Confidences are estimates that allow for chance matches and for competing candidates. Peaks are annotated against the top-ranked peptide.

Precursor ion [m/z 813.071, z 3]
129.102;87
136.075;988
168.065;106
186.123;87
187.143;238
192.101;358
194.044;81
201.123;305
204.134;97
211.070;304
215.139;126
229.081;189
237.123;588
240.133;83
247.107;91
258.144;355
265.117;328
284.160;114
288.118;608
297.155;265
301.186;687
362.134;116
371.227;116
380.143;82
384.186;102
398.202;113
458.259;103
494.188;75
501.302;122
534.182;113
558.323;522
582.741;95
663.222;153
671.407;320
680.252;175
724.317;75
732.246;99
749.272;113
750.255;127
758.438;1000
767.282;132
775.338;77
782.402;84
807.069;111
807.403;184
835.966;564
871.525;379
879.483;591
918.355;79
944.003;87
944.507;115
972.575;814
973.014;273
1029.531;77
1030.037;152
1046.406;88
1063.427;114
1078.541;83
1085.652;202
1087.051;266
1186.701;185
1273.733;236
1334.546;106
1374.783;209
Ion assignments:
204.134  y2 +GK
301.186  y3 +P
501.302  y4 +K[Lactyl]
558.323  y5 +G
671.407  y6 +I
758.438  y7 +S
871.525  y8 +I
972.575  y9 +T
1085.652  y10 +I
1186.701  y11 +T
1273.733  y12 +S
1374.783  y13 +T
835.966  y16++ +PAQ
879.483  y17++ +S
944.003  y18++ +E
1029.531  y20++ +NG
1087.051  y21++ +D
265.117  b2 +YT
380.143  b3 +D
494.188  b4 +N
680.252  b6 +GE
767.282  b7 +S
1063.427  b10 +PAQ
129.102  y1-H2O
186.123  y2-H2O
284.160  y3-NH3
1078.541  y21-NH3++
247.107  b2-H2O
362.134  b3-H2O
534.182  b5-NH3
663.222  b6-NH3
749.272  b7-H2O
750.255  b7-NH3
1046.406  b10-NH3
1334.546  b13-H2O
237.123  a2
807.069  p-H2O+++
807.403  p-NH3+++
187.143  internal TI-CO
201.123  internal IS
215.139  internal TI
258.144  internal GK[Lactyl]
297.155  internal PAQ
371.227  internal IGK[Lactyl]
384.186  internal SPAQ
398.202  internal PAQT
458.259  internal SIGK[Lactyl]
136.075  immonium Y
944.507  y18++ iso1
1030.037  y20++ iso1
Top hit: YTDNGESPAQTSTITISIGK[Lactyl]PGK (prob. 75%)

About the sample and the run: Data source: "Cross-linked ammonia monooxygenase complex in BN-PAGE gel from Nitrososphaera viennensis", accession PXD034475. Derived from Nitrososphaera viennensis EN76. Recorded for this sample: strain: EN76; material: membrane protein complex (ammonia monooxygenase band); treatment: DSSO cross-linking; medium: freshwater medium with ammonium chloride and pyruvate, continuous culture; extract: DDM membrane extract, BN-PAGE band 7. The digesting enzyme was trypsin. Instrument = Q Exactive HF; fragmentation = HCD.